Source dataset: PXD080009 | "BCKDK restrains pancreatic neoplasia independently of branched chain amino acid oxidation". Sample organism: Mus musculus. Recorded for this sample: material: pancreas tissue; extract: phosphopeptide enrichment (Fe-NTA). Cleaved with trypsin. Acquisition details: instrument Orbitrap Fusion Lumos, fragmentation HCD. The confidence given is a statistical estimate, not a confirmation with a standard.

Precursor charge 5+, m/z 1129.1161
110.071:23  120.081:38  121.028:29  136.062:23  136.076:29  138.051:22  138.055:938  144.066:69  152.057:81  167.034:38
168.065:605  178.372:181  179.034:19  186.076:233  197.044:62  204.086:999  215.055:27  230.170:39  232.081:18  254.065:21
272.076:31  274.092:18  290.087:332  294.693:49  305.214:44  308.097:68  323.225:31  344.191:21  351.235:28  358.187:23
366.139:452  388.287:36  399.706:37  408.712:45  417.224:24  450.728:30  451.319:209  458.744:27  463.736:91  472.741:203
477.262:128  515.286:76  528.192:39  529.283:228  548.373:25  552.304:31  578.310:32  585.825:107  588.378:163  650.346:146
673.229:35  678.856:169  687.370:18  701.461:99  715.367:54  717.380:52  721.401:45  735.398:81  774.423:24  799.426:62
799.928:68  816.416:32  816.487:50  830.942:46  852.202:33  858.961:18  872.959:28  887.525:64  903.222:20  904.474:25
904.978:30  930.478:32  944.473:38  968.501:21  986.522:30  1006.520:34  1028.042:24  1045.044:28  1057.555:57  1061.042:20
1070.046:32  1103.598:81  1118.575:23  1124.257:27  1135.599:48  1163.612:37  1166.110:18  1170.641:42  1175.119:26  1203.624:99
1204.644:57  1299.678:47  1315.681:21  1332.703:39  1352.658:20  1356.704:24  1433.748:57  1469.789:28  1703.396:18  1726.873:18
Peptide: not identified
Observed mass: 5640.544 Da